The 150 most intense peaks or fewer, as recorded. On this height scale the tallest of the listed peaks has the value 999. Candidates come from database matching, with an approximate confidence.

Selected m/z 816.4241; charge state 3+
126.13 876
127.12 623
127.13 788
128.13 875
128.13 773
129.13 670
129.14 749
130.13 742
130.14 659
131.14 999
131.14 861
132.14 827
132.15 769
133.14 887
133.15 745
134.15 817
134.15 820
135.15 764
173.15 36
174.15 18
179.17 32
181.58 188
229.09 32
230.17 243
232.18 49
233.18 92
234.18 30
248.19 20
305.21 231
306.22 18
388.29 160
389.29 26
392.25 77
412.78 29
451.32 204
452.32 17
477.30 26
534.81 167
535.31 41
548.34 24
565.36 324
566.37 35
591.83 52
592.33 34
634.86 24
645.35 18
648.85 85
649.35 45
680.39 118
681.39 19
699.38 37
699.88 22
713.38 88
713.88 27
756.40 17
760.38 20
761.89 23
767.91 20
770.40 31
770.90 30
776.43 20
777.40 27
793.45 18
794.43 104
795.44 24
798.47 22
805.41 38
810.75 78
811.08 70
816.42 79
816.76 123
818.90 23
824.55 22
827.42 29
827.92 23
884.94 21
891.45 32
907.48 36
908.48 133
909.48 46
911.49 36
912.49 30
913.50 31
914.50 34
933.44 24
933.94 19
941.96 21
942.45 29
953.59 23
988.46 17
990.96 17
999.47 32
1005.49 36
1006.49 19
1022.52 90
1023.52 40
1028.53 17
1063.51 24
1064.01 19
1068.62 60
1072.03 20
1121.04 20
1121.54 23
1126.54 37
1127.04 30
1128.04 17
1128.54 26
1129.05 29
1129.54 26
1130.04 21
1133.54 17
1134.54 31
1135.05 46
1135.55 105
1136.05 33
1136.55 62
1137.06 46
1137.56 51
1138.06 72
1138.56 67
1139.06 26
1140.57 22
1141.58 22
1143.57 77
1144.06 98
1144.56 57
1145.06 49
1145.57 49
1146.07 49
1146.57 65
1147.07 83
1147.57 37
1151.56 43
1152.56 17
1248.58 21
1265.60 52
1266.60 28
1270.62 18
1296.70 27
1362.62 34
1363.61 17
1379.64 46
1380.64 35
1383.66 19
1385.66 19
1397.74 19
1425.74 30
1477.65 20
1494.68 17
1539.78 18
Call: [TMTpro]-SK[TMTpro]EDNNENNNDNK[TMTpro] (99%)
Mods: a TMTpro tag on the N-terminus, a TMTpro tag on K2 and a TMTpro tag on K13; Precursor mass error: -0.1 ppm; Backbone bonds with an ion: 12 of 12; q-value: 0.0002; Source protein: threonine--tRNA ligase (PF3D7_1126000, Q8IIA4); Position in protein: 279-291; Taxon: Plasmodium falciparum; Residues whose order the peaks leave open: none
Fragment matches: reporter at 131.14 | reporter at 133.14 | reporter at 126.13 | reporter at 128.13 | reporter at 131.14 | reporter at 132.14 | reporter at 134.15 | reporter at 134.15 | reporter at 127.13 | reporter at 128.13 | reporter at 132.15 | reporter at 135.15 | reporter at 129.14 | reporter at 133.15 | reporter at 130.13 | reporter at 129.13 | reporter at 130.14 | reporter at 127.12 | y2 at 565.36 | cleaved tag at 305.21 | y1 at 451.32 | b4^2 at 534.81 | y5 at 908.48 | prec^3+i at 816.76 | y3 at 680.39 | y4 at 794.43 | y6 at 1022.52 | b7^2 at 713.38 | b6^2 at 648.85 | prec^3 at 816.42 | prec-17^3 at 810.75 | b1 at 392.25 | prec-17^3+i at 811.08 | b4 at 1068.62 | b5^2 at 591.83 | y8 at 1265.60 | y9 at 1379.64 | y5+i at 909.48 | b6^2+i at 649.35 | y7 at 1151.56 | b4^2+i at 535.31 | y6+i at 1023.52 | y6-17 at 1005.49 | y2+i at 566.37 | y9+i at 1380.64 | y9-17 at 1362.62 | y5-17 at 891.45 | int. NN at 229.09 | b8^2 at 770.40 | b8^2+i at 770.90 | b7 at 1425.74 | b2^2 at 412.78 | b9^2 at 827.42 | b11^2+i at 942.45 | y8+i at 1266.60 | y4-17 at 777.40 | b7^2+i at 713.88 | b6 at 1296.70 | b3^2 at 477.30 | y2-17 at 548.34 | y4+i at 795.44 | b11-17^2 at 933.44 | b9^2+i at 827.92 | b9-17^2 at 818.90 | b3 at 953.59 | b8-17^2 at 761.89 | b2 at 824.55 | b11^2 at 941.96 | y8-17 at 1248.58 | y4-18 at 776.43 | y10-17 at 1477.65 | y3+i at 681.39 | a7 at 1397.74 | y6-17+i at 1006.49 | b11-17^2+i at 933.94 | cleaved tag+i at 306.22 | b8 at 1539.78 | y7-18 at 1133.54 | y10 at 1494.68 | y9-17+i at 1363.61 | y1+i at 452.32 | y7+i at 1152.56

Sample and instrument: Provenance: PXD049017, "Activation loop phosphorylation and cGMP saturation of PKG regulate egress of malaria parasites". The biological material was derived from Plasmodium falciparum 3D7. The sample: strain: 3D7; material: schizonts; treatment: compound 2 for 2 h then washout for 15 min; extract: phosphopeptides (SMOAC TiO2 and Fe-NTA), high pH reversed-phase fraction; tmt mix: PKG-GFP control, pkg T695A and pkg T695E lines (rapamycin treated), 3 biological x 2 technical replicates; fraction: 4. Digestion protease: trypsin. Spectra were acquired by HCD fragmentation; the instrument was Orbitrap Eclipse.